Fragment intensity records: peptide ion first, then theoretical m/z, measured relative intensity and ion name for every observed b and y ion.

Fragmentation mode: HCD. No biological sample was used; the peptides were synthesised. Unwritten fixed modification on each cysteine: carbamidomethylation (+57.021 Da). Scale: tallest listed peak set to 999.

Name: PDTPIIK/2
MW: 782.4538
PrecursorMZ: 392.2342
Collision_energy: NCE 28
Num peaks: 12
147.11 554 y1
213.09 443 b2
235.67 9 y4++
260.20 329 y2
314.13 415 b3
373.28 30 y3
411.19 63 b4
470.33 397 y4
524.27 448 b5
571.38 531 y5
637.36 60 b6
686.41 999 y6

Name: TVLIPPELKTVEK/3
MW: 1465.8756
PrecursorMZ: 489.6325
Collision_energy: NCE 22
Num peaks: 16
147.11 8 y1
201.12 231 b2
276.16 2 y2
314.21 65 b3
359.23 6 y6++
427.29 16 b4
472.28 10 y8++
476.27 2 y4
520.80 999 y9++
577.34 132 y10++
633.89 465 y11++
683.42 10 y12++
717.45 2 y6
750.44 1 b7
943.55 19 y8
1040.60 46 y9

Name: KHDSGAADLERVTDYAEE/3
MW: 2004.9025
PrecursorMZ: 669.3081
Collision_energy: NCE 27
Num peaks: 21
148.06 408 y1
266.16 37 b2
277.10 110 y2
334.16 11 b7++
348.14 36 y3
381.19 21 b3
391.68 8 b8++
448.22 6 b9++
468.22 5 b4
511.20 8 y4
525.24 6 b5
590.79 22 b11++
596.28 15 b6
640.32 29 b12++
667.32 7 b7
690.85 62 b13++
748.36 429 b14++
782.34 30 b8
829.89 582 b15++
865.41 999 b16++
929.93 571 b17++

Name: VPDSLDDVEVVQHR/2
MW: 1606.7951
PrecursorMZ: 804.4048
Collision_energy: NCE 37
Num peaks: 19
175.12 999 y1
197.13 298 b2
312.18 60 y2
399.19 29 b4
440.24 81 y3
539.30 97 y4
548.77 10 y9++
638.37 110 y5
742.33 21 b7
754.87 24 y13++
767.42 151 y6
866.48 151 y7
970.44 13 b9
1096.54 174 y9
1209.62 48 y10
1296.63 86 b12
1296.65 86 y11
1411.68 66 y12
1508.73 12 y13